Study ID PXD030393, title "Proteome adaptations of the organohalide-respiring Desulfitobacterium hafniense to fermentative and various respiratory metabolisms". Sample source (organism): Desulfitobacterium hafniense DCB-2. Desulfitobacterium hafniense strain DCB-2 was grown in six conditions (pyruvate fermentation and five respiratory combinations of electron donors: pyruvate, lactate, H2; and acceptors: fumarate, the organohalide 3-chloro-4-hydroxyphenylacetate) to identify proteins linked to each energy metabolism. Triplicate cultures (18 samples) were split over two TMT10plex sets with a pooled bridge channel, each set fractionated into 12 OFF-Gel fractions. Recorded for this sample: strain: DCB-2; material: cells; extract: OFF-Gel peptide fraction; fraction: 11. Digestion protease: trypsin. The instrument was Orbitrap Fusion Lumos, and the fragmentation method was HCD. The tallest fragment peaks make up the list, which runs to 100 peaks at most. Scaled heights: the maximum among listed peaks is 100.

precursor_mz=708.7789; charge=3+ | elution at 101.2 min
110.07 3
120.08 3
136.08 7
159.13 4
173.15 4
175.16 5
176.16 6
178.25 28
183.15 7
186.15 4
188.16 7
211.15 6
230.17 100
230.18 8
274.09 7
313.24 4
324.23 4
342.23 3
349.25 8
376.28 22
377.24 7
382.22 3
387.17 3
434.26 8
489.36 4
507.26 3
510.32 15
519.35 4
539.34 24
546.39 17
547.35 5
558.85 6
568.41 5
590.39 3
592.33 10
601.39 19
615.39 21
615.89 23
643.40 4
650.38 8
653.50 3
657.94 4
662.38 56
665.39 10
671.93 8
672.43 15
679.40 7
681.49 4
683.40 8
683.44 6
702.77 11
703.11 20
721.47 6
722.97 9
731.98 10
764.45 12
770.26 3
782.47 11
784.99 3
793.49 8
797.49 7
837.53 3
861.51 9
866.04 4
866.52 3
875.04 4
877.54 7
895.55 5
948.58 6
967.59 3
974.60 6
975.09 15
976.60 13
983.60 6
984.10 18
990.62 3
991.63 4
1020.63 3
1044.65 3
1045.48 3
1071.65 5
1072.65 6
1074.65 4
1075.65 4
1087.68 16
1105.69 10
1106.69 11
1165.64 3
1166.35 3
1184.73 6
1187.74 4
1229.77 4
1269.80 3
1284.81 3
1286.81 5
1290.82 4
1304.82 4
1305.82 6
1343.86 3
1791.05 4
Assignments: nothing assigned
Top candidate: no peptide assigned
Measured neutral mass: 2123.315 Da